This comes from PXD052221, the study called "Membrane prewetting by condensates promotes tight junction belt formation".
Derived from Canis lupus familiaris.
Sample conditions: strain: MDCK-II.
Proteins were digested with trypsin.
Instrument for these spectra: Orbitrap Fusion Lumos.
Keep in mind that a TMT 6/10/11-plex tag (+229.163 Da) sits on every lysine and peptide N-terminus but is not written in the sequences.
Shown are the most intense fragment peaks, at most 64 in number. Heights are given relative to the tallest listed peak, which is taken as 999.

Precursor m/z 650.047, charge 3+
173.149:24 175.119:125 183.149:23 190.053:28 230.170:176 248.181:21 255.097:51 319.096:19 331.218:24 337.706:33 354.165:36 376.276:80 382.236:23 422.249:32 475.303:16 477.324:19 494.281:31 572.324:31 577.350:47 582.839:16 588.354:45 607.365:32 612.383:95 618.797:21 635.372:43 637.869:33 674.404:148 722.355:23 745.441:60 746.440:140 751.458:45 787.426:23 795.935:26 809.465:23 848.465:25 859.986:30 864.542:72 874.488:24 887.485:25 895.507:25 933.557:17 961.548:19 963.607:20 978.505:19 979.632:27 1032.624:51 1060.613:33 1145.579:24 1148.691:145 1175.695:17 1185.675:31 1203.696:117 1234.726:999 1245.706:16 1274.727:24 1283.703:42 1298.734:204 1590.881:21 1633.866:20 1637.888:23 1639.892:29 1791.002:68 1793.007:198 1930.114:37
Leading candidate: TYLRPITEAPSNK [99%]
Formula: C82[13C]8H148N20[15N]2O25 | Calculated monoisotopic mass: 1947.1195 Da | Share of listed intensity explained: 27% | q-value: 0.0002 | Order not fixed by the main ion series: P5-T7, S11-N12
Peaks accounted for:
173.149 24 none
175.119 125 none
183.149 23 none
190.053 28 none
230.170 176 cleaved tag
248.181 21 none
255.097 51 none
319.096 19 none
331.218 24 b(1)
337.706 33 y(4)^2
354.165 36 none
376.276 80 y(1)
382.236 23 b(4)^2
422.249 32 b(5)-NH3^2
475.303 16 none
477.324 19 none
494.281 31 b(2)
572.324 31 none
577.350 47 y(3)
582.839 16 none
588.354 45 none
607.365 32 b(3)
612.383 95 none
618.797 21 none
635.372 43 none
637.869 33 b(9)^2
674.404 148 y(4)
722.355 23 none
745.441 60 y(5)
746.440 140 b(4)-NH3
751.458 45 none
787.426 23 none
795.935 26 none
809.465 23 y(12)^2
848.465 25 none
859.986 30 none
864.542 72 none
874.488 24 y(6)
887.485 25 none
895.507 25 none
933.557 17 none
961.548 19 none
963.607 20 none
978.505 19 none
979.632 27 none
1032.624 51 none
1060.613 33 none
1145.579 24 none
1148.691 145 none
1175.695 17 a(8)
1185.675 31 y(9)
1203.696 117 b(8)
1234.726 999 none
1245.706 16 none
1274.727 24 b(9)
1283.703 42 none
1298.734 204 none
1590.881 21 none
1633.866 20 none
1637.888 23 none
1639.892 29 none
1791.002 68 none
1793.007 198 none
1930.114 37 none